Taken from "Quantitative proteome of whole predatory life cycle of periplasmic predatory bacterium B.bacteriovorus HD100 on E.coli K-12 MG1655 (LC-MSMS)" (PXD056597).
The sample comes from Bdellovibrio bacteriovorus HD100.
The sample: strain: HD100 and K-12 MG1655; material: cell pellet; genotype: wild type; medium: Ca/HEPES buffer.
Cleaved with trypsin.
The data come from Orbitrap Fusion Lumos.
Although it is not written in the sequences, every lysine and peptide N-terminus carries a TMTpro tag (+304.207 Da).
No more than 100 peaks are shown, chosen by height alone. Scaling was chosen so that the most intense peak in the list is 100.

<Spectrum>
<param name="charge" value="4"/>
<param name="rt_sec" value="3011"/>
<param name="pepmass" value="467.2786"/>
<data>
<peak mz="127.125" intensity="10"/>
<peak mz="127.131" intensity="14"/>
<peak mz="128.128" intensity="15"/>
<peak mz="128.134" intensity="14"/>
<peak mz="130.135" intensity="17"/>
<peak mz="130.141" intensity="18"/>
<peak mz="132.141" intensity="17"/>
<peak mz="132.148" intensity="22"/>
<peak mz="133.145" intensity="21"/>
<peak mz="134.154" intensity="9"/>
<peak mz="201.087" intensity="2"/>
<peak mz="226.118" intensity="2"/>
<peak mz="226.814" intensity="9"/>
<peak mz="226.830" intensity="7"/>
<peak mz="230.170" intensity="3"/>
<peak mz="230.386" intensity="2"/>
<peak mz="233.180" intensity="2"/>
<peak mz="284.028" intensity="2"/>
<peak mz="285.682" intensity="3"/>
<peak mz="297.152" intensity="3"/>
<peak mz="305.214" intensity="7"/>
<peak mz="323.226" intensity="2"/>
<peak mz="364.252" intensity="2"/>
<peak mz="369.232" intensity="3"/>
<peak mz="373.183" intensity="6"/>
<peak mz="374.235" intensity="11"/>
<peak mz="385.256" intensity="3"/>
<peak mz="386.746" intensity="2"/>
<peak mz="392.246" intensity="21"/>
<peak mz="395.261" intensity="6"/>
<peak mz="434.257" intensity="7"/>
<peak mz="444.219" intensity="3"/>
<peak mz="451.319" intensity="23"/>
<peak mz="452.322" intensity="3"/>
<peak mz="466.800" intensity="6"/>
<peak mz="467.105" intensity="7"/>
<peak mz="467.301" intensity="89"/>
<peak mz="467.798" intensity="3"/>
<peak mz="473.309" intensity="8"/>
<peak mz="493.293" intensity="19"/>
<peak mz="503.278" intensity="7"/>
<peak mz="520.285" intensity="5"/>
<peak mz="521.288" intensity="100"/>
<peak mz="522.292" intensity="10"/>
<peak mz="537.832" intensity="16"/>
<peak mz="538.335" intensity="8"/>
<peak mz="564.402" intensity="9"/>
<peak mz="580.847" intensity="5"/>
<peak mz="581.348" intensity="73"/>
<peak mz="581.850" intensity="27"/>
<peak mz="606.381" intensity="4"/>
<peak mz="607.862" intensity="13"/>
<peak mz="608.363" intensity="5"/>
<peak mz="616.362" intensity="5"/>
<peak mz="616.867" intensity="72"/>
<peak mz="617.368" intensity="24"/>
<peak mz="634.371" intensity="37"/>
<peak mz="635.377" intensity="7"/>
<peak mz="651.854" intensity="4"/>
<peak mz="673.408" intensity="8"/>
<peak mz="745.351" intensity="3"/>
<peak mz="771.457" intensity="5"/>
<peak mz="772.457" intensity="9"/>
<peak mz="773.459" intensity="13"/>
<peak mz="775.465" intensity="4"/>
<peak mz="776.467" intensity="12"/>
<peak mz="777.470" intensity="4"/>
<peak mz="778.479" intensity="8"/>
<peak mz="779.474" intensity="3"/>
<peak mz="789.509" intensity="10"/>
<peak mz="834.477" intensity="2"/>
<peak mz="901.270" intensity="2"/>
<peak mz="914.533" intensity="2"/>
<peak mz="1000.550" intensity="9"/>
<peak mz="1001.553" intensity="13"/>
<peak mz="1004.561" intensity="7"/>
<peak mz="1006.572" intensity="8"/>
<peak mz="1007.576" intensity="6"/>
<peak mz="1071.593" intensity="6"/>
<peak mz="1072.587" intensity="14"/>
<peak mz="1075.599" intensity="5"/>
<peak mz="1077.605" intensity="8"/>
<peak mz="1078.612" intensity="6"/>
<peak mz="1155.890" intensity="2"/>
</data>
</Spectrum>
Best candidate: SELASERPQIK 0.99
Mods: only the fixed ones
Calculated monoisotopic mass: 1865.0868 Da
Intensity explained: 68%
Cleavages seen: 9 of 10
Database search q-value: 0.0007
Protein match: Tetratricopeptide repeat protein (Bd0831, Q6MPL8)
Position in protein: 80-90
Protein's organism: Bdellovibrio bacteriovorus
Assignments: 451.32: y1 | 564.40: y2 | 789.51: y4 | 395.26: y4^2 | 473.31: y5^2 | 537.83: y6^2 | 581.35: y7^2 | 616.87: y8^2 | 673.41: y9^2 | 392.25: b1 | 521.29: b2 | 634.37: b3 | 651.85: b9^2 | 386.75: y4-NH3^2 | 607.86: y8-H2O^2 | 503.28: b2-H2O | 616.36: b3-H2O | 364.25: a1 | 493.29: a2 | 606.38: a3 | 226.12: internal PQ | 373.18: internal SER | 444.22: internal ASER | 305.21: tag ion | 127.13: reporter ion | 127.13: reporter ion | 128.13: reporter ion | 128.13: reporter ion | 130.14: reporter ion | 130.14: reporter ion | 132.14: reporter ion | 132.15: reporter ion | 133.15: reporter ion | 134.15: reporter ion | 452.32: y1 iso1 | 522.29: b2 iso1 | 538.34: y6^2 iso1 | 581.85: y7^2 iso1 | 608.36: y8-H2O^2 iso1 | 617.37: y8^2 iso1 | 635.38: b3 iso1